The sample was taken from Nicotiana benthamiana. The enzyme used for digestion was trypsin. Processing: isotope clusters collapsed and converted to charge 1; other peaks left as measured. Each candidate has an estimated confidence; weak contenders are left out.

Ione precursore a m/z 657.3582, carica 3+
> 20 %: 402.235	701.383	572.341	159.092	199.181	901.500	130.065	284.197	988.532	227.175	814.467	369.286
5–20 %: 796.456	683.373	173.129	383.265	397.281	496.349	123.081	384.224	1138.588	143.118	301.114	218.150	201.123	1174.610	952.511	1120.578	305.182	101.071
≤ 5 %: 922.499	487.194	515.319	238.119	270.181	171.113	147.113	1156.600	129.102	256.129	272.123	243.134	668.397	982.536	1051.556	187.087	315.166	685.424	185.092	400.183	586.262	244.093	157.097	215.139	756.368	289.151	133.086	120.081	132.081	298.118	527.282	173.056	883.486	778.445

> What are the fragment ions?
| m/z | ion |
|---|---|
| 101.071 | Imm-Q |
| 129.102 | y1-H2O |
| 143.118 | internal LG-CO |
| 147.113 | y1 |
| 157.097 | internal VG |
| 159.092 | Imm-W |
| 171.113 | internal LG |
| 173.056 | internal GD |
| 185.092 | internal PS |
| 199.181 | a2 |
| 201.123 | y2-NH3 |
| 215.139 | internal IE-CO |
| 218.150 | y2 |
| 227.175 | b2 |
| 238.119 | internal PSA-H2O |
| 243.134 | internal IE |
| 244.093 | internal DQ |
| 256.129 | internal PSA |
| 270.181 | internal GIV |
| 272.123 | internal VGD |
| 284.197 | b3 |
| 301.114 | internal GDQ |
| 305.182 | y3 |
| 369.286 | a4 |
| 383.265 | internal LGIV |
| 384.224 | y4-H2O |
| 397.281 | b4 |
| 400.183 | internal VGDQ |
| 402.235 | y4 |
| 487.194 | internal GDQW |
| 496.349 | b5 |
| 515.319 | y5 |
| 572.341 | y6 |
| 668.397 | b7 |
| 683.373 | y7-H2O |
| 701.383 | y7 |
| 778.445 | b8-H2O |
| 796.456 | b8 |
| 814.467 | y8 |
| 883.486 | y9-H2O |
| 901.500 | y9 |
| 982.536 | b9 |
| 988.532 | y10 |
| 1051.556 | b10-H2O |
| 1138.588 | b11-H2O |
| 1156.600 | b11 |
| 1174.610 | y11 |

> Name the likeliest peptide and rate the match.
1. ILGIVGDQWSSIEGLPSAK, 99%